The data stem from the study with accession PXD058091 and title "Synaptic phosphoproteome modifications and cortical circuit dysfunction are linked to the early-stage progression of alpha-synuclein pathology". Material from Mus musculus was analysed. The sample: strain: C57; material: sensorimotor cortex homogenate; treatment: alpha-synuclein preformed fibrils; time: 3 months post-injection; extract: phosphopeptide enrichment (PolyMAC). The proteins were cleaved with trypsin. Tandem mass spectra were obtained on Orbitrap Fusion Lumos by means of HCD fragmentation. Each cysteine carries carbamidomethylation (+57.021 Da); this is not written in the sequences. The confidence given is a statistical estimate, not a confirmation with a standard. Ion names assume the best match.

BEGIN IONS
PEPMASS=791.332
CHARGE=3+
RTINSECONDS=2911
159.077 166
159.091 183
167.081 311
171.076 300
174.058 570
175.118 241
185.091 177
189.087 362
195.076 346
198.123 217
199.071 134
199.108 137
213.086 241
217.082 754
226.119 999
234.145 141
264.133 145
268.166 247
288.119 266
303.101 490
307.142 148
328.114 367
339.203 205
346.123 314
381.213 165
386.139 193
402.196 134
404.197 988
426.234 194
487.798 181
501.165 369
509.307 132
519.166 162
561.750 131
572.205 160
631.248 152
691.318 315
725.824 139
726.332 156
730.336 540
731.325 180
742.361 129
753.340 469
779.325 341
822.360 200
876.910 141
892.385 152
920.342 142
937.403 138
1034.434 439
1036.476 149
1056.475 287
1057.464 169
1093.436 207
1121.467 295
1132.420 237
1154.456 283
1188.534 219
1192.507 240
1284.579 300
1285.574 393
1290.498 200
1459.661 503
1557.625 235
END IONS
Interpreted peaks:
y2+ +CK: 307.142
y3+ +P: 404.197
y6+ +PHD: 753.340
y7+ +S[+79.9663]: 920.342
y9+ +PD: 1132.420
y11+ +AS: 1290.498
y14+ +PGL: 1557.625
y14++: 779.325
b1+ +[+42.0106]-M: 174.058
b2+ +E: 303.101
b4+ +TD: 519.166
y7-H3PO4+: 822.360
y9-H3PO4+: 1034.434
y10-H3PO4+: 1121.467
y11-H3PO4+: 1192.507
y14-H3PO4+: 1459.661
y14-H3PO4++: 730.336
b3-H2O+: 386.139
b4-H2O+: 501.165
b5-H2O+: 572.205
int(PGL): 268.166
int(TDA): 288.119
int(ETD-H2O): 328.114
int(PGLA): 339.203
int(ETD): 346.123
int(PGLAS): 426.234
First choice: [+42.0106]-METDAPQPGLASPDS[+79.9663]PHDPCK
Chance of being right: 90%
Monoisotopic mass: 2370.9498 Da
Explained intensity: 48%
Backbone bonds with an ion: 10 of 20
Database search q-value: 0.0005
Protein: RNA-binding protein Musashi homolog 1 (Msi1, Q61474)
Position in protein: 1-21
Taxon: Mus musculus
Measured neutral mass: 2370.974 Da